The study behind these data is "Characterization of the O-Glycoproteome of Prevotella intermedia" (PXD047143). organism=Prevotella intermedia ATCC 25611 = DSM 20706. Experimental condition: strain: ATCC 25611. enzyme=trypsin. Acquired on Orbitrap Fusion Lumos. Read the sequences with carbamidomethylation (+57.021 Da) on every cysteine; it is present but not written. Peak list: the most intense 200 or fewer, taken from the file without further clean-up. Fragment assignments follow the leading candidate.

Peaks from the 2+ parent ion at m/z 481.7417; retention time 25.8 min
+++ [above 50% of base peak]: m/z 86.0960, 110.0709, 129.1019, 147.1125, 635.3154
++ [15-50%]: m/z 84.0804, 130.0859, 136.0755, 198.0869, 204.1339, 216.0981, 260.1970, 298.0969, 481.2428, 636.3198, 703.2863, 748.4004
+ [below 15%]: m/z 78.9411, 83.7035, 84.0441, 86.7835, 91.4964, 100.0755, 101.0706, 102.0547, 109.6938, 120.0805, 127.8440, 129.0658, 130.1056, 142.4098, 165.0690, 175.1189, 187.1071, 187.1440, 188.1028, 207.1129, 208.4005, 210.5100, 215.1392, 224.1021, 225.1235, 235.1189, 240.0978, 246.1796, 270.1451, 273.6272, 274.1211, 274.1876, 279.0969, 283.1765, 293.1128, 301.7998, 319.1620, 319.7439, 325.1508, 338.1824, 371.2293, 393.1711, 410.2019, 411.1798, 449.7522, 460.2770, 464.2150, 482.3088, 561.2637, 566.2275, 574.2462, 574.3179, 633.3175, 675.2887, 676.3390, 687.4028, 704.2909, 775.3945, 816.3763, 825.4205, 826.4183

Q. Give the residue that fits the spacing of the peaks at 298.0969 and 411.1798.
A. The spacing of 113.0829 matches leucine or isoleucine (L/I), whose residue mass is 113.0841.

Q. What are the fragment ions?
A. y1 +K = 147.11, y2 +I = 260.20, y6 = 825.42, b2 +HC = 298.10, b3 +L = 411.18, b4 +Y = 574.25, b5 +E = 703.29, b6 +I = 816.38, y1-H2O = 129.10, y1-NH3 = 130.09, y3-H2O = 371.23, b3-H2O = 393.17, a5 = 675.29, internal CLYE = 566.23, E-H2O immonium = 84.04, K-NH3 immonium = 84.08, L/I immonium = 86.10, E immonium = 102.05, H immonium = 110.07, Y immonium = 136.08, y1-H2O M+1 = 130.11, b5 M+1 = 704.29, y6 M+1 = 826.42

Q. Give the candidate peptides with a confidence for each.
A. HCLYEIK (confidence 99%)

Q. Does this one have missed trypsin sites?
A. None were missed.

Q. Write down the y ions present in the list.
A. y1, y2 and y6.

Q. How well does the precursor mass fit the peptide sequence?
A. Against the calculated m/z of 481.7418, the error is -0.3 ppm.